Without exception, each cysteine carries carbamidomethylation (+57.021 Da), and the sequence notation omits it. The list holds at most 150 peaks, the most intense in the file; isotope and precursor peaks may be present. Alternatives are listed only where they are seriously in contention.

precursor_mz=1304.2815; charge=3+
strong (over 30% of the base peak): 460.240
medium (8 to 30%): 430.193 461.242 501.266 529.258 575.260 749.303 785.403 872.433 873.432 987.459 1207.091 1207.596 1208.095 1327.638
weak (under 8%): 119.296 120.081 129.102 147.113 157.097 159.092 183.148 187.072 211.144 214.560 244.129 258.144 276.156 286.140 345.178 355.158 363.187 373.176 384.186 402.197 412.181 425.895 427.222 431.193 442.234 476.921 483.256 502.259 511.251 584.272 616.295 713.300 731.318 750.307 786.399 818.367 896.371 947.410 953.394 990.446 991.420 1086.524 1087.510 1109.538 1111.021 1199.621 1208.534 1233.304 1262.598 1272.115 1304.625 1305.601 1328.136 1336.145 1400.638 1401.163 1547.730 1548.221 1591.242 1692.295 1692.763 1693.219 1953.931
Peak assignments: 147.113 (y1+) | 276.156 (y2+) | 363.187 (y3+) | 460.240 (y4+) | 575.260 (y5+) | 785.403 (y7+) | 872.433 (y8+) | 987.459 (y9+) | 1086.524 (y10+) | 1199.621 (y11+) | 1207.091 (y22++) | 157.097 (b2+) | 286.140 (b3+) | 373.176 (b4+) | 430.193 (b5+) | 529.258 (b6+) | 616.295 (b7+) | 731.318 (b8+) | 818.367 (b9+) | 345.178 (y3-H2O+) | 442.234 (y4-H2O+) | 1262.598 (y23-H2O++) | 355.158 (b4-H2O+) | 412.181 (b5-H2O+) | 511.251 (b6-H2O+) | 713.300 (b8-H2O+) | 947.410 (b10-H2O+) | 129.102 (a2+) | 258.144 (a3+) | 402.197 (a5+) | 501.266 (a6+) | 183.148 (internal PI-CO) | 187.072 (internal GE) | 211.144 (internal PI) | 244.129 (internal SGV) | 120.081 (imm. F) | 431.193 (b5+ 13C) | 461.242 (y4+ 13C) | 873.432 (y8+ 13C) | 1207.596 (y22++ 13C) | 1208.095 (y22++ 13C2)
Suggested sequence: VGESGVSDSFFEQEPVDTVSSLFHMLVDSPIDPSEK
Conf.: 99%
Competing matches: none found
Molecular formula: C172H260N40O62S | Theoretical neutral mass: 3909.8142 Da | Error: +2.2 ppm | Explained intensity: 73% | Stretches of unproven order: V1-G2, F10-E14, P15-M25, P30-I31

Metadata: This one is from Homo sapiens. Digestion: trypsin. The fragments were produced by HCD.